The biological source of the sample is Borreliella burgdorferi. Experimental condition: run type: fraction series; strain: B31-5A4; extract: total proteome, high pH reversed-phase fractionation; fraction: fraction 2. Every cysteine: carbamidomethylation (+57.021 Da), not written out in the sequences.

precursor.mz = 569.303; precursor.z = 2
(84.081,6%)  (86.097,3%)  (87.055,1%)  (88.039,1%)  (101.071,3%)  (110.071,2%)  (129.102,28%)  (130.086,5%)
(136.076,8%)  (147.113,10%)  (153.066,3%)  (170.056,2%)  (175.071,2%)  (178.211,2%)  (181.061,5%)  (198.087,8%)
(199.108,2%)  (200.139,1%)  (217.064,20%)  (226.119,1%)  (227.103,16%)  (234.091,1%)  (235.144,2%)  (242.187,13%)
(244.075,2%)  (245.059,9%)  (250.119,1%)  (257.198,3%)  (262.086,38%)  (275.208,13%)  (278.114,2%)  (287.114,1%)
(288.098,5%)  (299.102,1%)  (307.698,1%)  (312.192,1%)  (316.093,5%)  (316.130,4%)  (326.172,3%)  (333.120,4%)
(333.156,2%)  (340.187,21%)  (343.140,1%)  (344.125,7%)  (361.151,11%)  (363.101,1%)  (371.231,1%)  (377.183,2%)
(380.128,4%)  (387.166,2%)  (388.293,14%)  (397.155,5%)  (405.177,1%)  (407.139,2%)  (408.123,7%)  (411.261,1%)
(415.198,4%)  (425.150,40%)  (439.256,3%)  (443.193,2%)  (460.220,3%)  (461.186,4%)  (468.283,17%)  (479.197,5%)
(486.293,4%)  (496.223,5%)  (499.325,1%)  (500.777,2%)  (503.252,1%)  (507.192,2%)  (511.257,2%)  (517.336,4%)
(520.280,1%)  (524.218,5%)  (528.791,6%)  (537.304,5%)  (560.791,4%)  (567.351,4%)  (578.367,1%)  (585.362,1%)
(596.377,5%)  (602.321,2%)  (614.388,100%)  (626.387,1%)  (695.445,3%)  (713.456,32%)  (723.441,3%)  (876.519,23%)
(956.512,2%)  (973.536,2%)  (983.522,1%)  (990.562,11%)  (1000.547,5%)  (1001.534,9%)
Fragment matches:
147.11 y1 +K
275.21 y2 +K
388.29 y3 +L
517.34 y4 +E
614.39 y5 +P
307.70 y5++
713.46 y6 +V
876.52 y7 +Y
990.56 y8 +N
262.09 b2 +M[+15.9949]N
425.15 b3 +Y
524.22 b4 +V
129.10 y1-H2O
130.09 y1-NH3
257.20 y2-H2O
499.33 y4-H2O
596.38 y5-H2O
695.45 y6-H2O
973.54 y8-NH3
198.09 b2-CH4SO
244.08 b2-H2O
245.06 b2-NH3
361.15 b3-CH4SO
407.14 b3-H2O
408.12 b3-NH3
460.22 b4-CH4SO
507.19 b4-NH3
234.09 a2
397.16 a3
496.22 a4
537.30 precursor-CH4SO++
560.79 precursor-NH3++
199.11 int(PE-CO)
227.10 int(PE)
242.19 int(LK)
250.12 int(NY-CO)
278.11 int(NY)
326.17 int(VPE)
340.19 int(PEL)
371.23 int(ELK)
377.18 int(NYV)
439.26 int(VPEL)
468.28 int(PELK)
84.08 immonium K-NH3
86.10 immonium L/I
87.06 immonium N
136.08 immonium Y
Peptide candidates:
1) M[+15.9949]NYVPELKK	firm, 99%
Modified residues: oxidation on M1; Molecular formula: C51H84N12O15S; Theoretical neutral mass: 1136.5900 Da; Intensity explained: 77%; Bond coverage: 8 of 8